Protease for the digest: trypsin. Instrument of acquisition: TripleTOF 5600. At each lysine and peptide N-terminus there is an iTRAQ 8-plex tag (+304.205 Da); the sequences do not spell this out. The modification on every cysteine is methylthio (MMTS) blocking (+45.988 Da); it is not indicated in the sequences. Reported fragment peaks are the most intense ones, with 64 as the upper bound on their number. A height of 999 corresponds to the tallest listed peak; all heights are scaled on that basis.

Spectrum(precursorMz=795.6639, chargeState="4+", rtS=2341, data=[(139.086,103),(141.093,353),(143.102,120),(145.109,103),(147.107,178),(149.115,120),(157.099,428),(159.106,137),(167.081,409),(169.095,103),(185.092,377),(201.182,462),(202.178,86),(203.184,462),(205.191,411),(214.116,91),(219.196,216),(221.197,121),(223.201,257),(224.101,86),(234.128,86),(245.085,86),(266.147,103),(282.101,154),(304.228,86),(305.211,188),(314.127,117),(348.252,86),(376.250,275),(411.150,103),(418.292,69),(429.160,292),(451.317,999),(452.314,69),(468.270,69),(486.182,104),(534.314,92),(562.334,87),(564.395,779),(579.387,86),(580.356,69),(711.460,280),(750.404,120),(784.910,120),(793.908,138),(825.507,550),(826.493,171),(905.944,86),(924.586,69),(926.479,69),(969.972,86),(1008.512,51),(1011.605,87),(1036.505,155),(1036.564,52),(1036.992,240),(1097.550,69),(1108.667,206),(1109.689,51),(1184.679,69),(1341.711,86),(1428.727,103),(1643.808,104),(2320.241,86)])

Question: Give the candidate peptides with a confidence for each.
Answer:
1. AGEARPGPTAESASGPSEDPSVNFLK: 0.99

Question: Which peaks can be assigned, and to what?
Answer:
451.317	y1
564.395	y2
711.460	y3
825.507	y4
924.586	y5
1011.605	y6
1108.667	y7
376.250	b1
1341.711	b11
1428.727	b12
750.404	b13^2
793.908	b14^2
1643.808	b15
1036.505	b19^2
784.910	b14-H2O^2
905.944	b17-NH3^2
969.972	b18-H2O^2
348.252	a1
534.314	a3
429.160	internal-PSED
305.211	intact tag